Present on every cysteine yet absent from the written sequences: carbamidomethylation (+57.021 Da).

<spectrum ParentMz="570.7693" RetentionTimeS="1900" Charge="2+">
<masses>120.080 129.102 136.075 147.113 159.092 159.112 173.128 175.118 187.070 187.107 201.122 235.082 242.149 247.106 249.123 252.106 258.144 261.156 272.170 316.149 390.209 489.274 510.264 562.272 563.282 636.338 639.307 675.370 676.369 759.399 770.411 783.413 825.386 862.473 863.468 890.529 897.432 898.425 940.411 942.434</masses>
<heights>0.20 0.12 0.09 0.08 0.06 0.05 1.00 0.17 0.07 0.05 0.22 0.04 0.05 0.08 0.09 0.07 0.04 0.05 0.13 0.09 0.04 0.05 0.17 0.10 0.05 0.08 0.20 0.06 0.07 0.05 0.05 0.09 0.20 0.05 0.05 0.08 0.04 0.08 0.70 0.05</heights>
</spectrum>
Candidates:
#1 TVDWEATYR, almost certain, 99%
PTMs: none
Formula: C51H73N13O17
Precursor mass error: -0.6 ppm
Matched intensity: 58%
Bonds covered: 5 of 8
Residues the ladder does not order: T1-V2, A6-Y8
Assigned peaks: 175.118 y1 | 510.264 y4 | 639.307 y5 | 825.386 y6 | 940.411 y7 | 201.122 b2 | 316.149 b3 | 173.128 a2 | 136.075 imm. Y | 159.092 imm. W

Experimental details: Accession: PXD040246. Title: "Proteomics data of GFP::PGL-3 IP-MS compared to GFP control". The biological source of the sample is Caenorhabditis elegans. Recorded for this sample: material: embryos; treatment: heat stress (26 °C); extract: GFP-Trap immunoprecipitation. The proteins were cleaved with trypsin. Peptides were fragmented with HCD and the spectra were recorded on Orbitrap Exploris 480.